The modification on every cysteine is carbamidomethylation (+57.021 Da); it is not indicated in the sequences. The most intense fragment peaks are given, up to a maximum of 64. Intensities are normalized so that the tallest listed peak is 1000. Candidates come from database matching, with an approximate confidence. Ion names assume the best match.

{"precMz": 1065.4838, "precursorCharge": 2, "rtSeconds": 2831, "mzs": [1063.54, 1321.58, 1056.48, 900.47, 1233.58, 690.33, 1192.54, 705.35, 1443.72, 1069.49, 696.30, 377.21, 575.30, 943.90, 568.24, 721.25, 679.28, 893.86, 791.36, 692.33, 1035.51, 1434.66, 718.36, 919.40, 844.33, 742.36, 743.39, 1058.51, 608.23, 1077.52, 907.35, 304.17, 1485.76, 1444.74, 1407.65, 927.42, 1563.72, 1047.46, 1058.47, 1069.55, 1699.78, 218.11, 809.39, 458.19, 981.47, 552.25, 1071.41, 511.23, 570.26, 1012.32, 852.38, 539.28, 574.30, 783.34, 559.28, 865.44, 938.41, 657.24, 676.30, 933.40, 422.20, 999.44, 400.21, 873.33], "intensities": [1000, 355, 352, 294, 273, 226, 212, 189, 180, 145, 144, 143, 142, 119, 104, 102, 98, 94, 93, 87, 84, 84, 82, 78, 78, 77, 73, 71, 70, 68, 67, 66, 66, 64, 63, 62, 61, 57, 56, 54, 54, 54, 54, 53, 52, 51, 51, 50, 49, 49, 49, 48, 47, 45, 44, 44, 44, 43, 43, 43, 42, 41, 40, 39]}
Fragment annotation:
1321.58,y12
1056.48,precursor-H2O++
1192.54,y11
705.35,y6
696.30,b6
377.21,y3
568.24,b4
679.28,b6-NH3
791.36,b7-H2O
1434.66,y13
919.40,y17-NH3++
608.23,b5-NH3
1077.52,y10
809.39,b7
559.28,y5-NH3
Match: QFYEGALEDGSDIEAQTTR, probability 0.90
Chemical formula: C90H136N24O36
Matched intensity: 30%
Bonds covered: 7 of 18
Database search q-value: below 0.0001
Observed mass: 2128.953 Da
Stretches of unproven order: Q1-E4, G5-A6, G10-I13, E14-Q16, T17-R19

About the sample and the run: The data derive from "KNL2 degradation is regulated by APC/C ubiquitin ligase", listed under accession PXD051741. The material is from Arabidopsis thaliana. The sample: extract: IgG bead affinity purification, in-gel tryptic digest. The proteins underwent trypsin digestion. Instrument | maXis.